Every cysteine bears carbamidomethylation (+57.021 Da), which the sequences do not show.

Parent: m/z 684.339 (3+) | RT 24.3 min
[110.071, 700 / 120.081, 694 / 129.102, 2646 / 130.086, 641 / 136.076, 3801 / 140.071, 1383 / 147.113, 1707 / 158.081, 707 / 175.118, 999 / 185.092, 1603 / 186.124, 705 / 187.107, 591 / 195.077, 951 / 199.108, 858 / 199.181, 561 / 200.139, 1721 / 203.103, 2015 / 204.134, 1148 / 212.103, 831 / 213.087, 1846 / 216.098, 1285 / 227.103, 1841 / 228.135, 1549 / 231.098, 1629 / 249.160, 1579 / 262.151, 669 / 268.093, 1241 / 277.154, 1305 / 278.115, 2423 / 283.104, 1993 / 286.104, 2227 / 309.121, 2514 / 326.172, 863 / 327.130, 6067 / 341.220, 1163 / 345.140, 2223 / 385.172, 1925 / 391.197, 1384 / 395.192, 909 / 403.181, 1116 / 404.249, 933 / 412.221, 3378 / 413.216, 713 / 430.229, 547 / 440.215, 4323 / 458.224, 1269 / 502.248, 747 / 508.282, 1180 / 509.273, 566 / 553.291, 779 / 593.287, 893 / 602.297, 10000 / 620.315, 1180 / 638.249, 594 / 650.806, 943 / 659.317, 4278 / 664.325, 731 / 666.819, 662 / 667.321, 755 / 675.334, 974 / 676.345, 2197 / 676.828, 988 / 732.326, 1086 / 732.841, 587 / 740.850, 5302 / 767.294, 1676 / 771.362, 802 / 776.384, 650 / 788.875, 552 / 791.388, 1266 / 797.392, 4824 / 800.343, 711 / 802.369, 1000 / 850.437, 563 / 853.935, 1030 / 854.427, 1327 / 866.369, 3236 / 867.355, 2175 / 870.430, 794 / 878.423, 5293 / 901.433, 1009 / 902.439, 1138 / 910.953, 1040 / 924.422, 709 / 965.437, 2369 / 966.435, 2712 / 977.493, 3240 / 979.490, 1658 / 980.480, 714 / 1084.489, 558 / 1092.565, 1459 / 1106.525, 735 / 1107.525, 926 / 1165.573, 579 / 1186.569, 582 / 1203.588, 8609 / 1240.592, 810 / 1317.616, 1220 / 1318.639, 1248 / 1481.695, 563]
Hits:
#1 ETNLLYNPEVSSNADKEK, confident
Theoretical neutral mass: 2049.9855 Da
Measured neutral mass: 2049.995 Da
Peak annotations: 129.102 y1-H2O, 130.086 y1-NH3, 136.076 Imm-Y, 147.113 y1, 187.107 internal-VS, 199.108 internal-PE-CO, 200.139 internal-NL-CO, 203.103 a2, 212.103 internal-NP, 213.087 b2-H2O, 216.098 internal-TN, 227.103 internal-PE, 228.135 internal-NL, 231.098 b2, 249.160 internal-LY-CO, 277.154 internal-LY, 278.115 internal-YN, 326.172 internal-PEV, 327.130 b3-H2O, 341.220 internal-NLL, 345.140 b3, 391.197 internal-LYN, 403.181 internal-EVSS, 404.249 y3, 430.229 a4, 440.215 b4-H2O, 458.224 b4, 502.248 y4-NH3, 553.291 b5-H2O, 593.287 y11-H2O^2+, 602.297 y11^2+, 650.806 y12-NH3^2+, 659.317 y12^2+, 740.850 y13^2+, 788.875 y14-NH3^2+, 791.388 y7, 797.392 y14^2+, 853.935 y15^2+, 878.423 y8, 902.439 y16-NH3^2+, 910.953 y16^2+, 977.493 y9, 1106.525 y10, 1107.525 y10 isotope, 1186.569 y11-NH3, 1203.588 y11, 1317.616 y12

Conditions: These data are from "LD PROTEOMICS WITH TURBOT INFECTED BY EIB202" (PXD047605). Organism of origin: Scophthalmus maximus. Sample conditions: material: liver lipid droplets; time: 48 hours post-injection; treatment: PBS injection (control). Digestion enzyme: trypsin. Spectra were recorded on Q Exactive HF using HCD fragmentation.